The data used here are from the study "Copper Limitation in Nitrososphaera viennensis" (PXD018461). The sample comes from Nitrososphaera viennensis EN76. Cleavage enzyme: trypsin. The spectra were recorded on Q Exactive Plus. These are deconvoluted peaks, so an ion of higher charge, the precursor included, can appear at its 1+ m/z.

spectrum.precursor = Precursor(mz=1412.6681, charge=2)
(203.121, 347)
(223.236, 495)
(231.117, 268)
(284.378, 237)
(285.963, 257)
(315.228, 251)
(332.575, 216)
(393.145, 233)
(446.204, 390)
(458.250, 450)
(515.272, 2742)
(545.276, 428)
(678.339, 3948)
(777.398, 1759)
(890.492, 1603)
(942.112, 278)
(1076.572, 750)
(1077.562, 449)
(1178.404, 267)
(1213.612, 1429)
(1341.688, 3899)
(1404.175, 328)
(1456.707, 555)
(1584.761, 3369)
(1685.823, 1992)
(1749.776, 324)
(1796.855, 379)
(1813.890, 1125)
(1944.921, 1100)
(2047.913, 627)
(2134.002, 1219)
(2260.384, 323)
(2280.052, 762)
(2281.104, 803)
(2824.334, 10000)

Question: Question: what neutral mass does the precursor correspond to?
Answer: Computed: 2823.322 Da. Method: (m/z − 1.00728) × 2.

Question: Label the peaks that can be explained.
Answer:
y3	458.250
y4	515.272
y5	678.339
y6	777.398
y7	890.492
y8	1076.572
y9	1213.612
y11	1341.688
y12	1456.707
y14	1584.761
y15	1685.823
y16	1813.890
y17	1944.921
y20	2280.052
b2	231.117
b5	446.204
b6	545.276
b20	2047.913
y16-NH3	1796.855
a2	203.121
prec-NH3++	1404.175
prec	2824.334

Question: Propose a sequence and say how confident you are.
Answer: MVASGVFSTMQTGADGAHWLVYGPWR, secure, 99%